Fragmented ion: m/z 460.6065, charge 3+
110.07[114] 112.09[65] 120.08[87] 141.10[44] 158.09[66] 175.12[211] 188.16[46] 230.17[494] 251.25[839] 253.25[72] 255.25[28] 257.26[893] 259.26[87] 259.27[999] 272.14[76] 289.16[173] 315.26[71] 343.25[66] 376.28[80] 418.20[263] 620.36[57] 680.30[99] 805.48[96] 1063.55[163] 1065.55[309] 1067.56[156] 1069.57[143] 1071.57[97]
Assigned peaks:
230.17 cleaved tag
418.20 y3
175.12 y1
289.16 y2
680.30 y5
120.08 F immonium
272.14 y2-NH3
315.26 a1
343.25 b1
158.09 y1-NH3
112.09 R-NH3 immonium
Top hit: [TMT6plex]-IK[TMT6plex]FDENR
Estimated confidence: 99%
Modifications: a TMT 6/10/11-plex tag on the N-terminus and a TMT 6/10/11-plex tag on K2
Molecular formula: C56[13C]8H104N14[15N]2O17
Calculated mass: 1378.7974 Da
Precursor error: +0.2 ppm
Bond coverage: 5 of 6
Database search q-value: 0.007
Protein's organism: Mytilus galloprovincialis
Order taken from the database: F3-D4

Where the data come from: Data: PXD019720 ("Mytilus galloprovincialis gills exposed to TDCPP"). The sample under study is from Mytilus galloprovincialis. Mediterranean mussels were exposed for 7 and 28 days to seawater (control), an acetone solvent control, or 10 µg/L of the flame retardant TDCPP, and their gill proteomes were compared. Gill protein pools from the six treatments were labelled with TMT 6-plex, with one pool per treatment in each of three multiplexed experiments. Each experiment was split into eight high-pH reversed-phase fractions. Conditions of this sample: run type: fraction series; material: gills; mixed conditions: control, solvent control (acetone) and TDCPP 10 µg/L at 7 and 28 days; extract: high pH reversed-phase peptide fraction; fraction: fraction 5. The enzyme used for digestion was trypsin. The mass spectrometer used for acquisition was LTQ Orbitrap Elite.